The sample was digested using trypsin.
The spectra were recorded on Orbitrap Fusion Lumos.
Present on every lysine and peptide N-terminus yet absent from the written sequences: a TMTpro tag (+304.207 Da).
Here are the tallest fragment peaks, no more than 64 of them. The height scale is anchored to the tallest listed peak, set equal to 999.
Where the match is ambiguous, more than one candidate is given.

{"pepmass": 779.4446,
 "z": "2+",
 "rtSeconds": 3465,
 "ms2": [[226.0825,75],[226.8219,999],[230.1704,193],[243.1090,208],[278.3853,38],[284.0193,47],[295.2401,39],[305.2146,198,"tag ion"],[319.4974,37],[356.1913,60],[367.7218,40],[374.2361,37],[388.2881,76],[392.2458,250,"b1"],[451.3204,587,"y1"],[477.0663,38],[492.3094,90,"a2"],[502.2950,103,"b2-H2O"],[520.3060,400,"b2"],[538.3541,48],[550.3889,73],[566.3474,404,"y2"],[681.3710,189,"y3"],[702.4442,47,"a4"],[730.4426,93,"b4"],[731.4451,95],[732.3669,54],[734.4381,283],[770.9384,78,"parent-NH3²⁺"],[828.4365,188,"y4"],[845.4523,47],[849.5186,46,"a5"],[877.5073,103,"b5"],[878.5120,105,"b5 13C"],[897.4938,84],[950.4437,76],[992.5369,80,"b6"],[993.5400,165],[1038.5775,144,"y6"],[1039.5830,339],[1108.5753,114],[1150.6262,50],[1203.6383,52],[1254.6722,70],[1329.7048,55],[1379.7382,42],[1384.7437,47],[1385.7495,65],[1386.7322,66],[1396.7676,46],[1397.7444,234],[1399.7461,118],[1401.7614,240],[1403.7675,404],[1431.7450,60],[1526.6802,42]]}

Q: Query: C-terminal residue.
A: That is lysine (K).

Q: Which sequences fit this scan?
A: SQPIFN(deam)DK - 99%

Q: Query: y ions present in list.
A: y1, y2, y3, y4 and y6.

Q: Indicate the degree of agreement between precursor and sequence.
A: Error in ppm: +3.3 (calculated m/z 779.4421).